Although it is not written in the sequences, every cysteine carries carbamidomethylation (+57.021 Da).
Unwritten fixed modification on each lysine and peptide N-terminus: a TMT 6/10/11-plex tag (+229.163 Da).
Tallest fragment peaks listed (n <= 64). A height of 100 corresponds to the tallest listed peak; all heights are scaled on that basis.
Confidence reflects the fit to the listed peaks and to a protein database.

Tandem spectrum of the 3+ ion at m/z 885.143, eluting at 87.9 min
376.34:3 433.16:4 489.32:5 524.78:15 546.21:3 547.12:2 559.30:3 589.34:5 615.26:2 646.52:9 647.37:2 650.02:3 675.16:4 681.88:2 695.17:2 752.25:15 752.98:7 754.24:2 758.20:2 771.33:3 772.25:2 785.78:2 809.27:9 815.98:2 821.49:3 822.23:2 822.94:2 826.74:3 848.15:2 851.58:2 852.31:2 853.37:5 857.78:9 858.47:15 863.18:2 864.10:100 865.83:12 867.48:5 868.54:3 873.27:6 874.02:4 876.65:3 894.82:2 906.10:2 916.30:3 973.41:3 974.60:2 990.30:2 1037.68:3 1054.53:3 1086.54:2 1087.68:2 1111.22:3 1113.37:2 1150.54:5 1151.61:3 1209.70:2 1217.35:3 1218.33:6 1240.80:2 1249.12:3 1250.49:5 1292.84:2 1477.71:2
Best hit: AQFKDENPDLNTM(ox)ELGK [99%]
Molecular formula: C107[13C]12H192N25[15N]3O37S; Intensity explained: 30%; Backbone bonds with an ion: 10 of 16; Species: Paratrimastix pyriformis; Order not shown by the fragments: A1-D5, P8-D9, M13-E14
Fragment ions:
- y1, 376.34
- y2, 433.16
- y3, 546.21
- y5, 822.23
- y8, 1150.54
- y10^2, 681.88
- b5^2, 524.78
- b6^2, 589.34
- b7^2, 646.52
- b9^2, 752.25
- b10^2, 809.27
- b11^2, 865.83
- b14^2, 1054.53
- b15^2, 1111.22
- b3-NH3, 559.30
- b11-NH3^2, 857.78
- y8 iso1, 1151.61

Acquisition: Sample origin: Paratrimastix pyriformis. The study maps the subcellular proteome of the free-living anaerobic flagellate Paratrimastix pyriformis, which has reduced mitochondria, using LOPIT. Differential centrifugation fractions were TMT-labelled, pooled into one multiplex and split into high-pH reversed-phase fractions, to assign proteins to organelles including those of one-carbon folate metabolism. Recorded for this sample: material: cells; tmt channels: differential centrifugation subcellular fractions (LOPIT). The peptides result from digestion with trypsin. Run on Orbitrap Fusion, fragmented with CID. Fragments were measured at unit resolution, so match them within 0.5 m/z.